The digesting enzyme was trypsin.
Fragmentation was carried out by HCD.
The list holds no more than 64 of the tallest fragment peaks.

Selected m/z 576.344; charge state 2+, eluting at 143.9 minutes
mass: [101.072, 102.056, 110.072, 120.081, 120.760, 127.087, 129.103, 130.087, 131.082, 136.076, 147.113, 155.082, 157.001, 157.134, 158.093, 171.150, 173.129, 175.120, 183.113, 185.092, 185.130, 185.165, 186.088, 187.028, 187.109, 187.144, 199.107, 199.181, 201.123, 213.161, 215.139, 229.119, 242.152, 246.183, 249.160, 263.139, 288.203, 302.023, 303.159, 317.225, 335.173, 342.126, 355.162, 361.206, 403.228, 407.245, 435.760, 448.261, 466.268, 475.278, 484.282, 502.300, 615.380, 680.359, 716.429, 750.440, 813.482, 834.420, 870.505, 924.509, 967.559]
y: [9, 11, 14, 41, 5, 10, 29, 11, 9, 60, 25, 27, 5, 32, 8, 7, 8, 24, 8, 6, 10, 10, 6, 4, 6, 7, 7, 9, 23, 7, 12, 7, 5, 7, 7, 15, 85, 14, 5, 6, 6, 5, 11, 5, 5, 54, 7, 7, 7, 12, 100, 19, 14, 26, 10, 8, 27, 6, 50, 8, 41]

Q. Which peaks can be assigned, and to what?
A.
175.12  y1 +R
288.20  y2 +L
403.23  y3 +D
502.30  y4 +V
615.38  y5 +I
716.43  y6 +T
813.48  y7 +P
407.25  y7^2
870.51  y8 +G
435.76  y8^2
967.56  y9 +P
484.28  y9^2
185.13  b2 +AL
158.09  y1-17
475.28  y9-18^2
157.13  a2
127.09  int(PG-28)
155.08  int(PG)
185.17  int(IV-28)
187.14  int(TI-28)
199.11  int(PT)
201.12  int(DL-28)
213.16  int(IV)
215.14  int(TI)
229.12  int(DL)
466.27  int(PGPTI)

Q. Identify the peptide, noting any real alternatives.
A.
- ALPGPTIVDLR [confident, 99%]